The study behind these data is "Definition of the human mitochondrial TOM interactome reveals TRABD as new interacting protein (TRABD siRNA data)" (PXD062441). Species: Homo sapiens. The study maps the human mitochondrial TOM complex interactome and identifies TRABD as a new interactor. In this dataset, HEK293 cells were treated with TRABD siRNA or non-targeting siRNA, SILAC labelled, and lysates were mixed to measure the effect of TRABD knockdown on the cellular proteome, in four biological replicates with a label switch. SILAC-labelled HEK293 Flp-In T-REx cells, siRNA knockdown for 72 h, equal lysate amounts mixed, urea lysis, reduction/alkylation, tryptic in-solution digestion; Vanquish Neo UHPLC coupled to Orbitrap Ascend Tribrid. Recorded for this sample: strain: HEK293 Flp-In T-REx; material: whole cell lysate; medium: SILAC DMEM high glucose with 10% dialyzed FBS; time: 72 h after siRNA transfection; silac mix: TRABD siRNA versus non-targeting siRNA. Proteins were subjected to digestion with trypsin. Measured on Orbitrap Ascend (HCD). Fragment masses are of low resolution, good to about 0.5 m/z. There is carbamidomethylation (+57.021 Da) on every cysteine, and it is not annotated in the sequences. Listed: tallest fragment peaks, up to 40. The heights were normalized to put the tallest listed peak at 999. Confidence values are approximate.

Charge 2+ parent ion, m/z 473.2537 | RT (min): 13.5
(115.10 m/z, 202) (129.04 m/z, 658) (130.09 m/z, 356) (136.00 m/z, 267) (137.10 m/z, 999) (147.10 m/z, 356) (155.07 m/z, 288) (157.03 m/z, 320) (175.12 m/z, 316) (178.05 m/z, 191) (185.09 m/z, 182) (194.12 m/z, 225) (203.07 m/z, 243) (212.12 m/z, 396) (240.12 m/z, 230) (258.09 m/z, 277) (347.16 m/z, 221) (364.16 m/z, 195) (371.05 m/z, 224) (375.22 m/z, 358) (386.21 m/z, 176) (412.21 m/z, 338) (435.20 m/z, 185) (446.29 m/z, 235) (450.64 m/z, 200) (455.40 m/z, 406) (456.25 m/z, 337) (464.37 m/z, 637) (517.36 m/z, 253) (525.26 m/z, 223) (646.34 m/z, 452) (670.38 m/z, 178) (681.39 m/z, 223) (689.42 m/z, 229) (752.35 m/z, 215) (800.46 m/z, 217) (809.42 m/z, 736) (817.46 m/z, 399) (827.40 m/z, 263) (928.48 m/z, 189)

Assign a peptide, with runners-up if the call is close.
  K(+8)YEAAYGK(+8) [99%]

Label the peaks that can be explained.
imm Y 136.00, y1-H2O 137.10, y1 155.07, y2-H2O 194.12, y2 212.12, y3 375.22, b3-NH3 412.21, y4 446.29, parent-H2O^2+ 464.37, y5 517.36, y6 646.34, y7 809.42

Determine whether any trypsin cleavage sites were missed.
No, none.

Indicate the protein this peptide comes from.
Trifunctional enzyme subunit alpha, mitochondrial (HADHA, P40939), residues 735 to 742.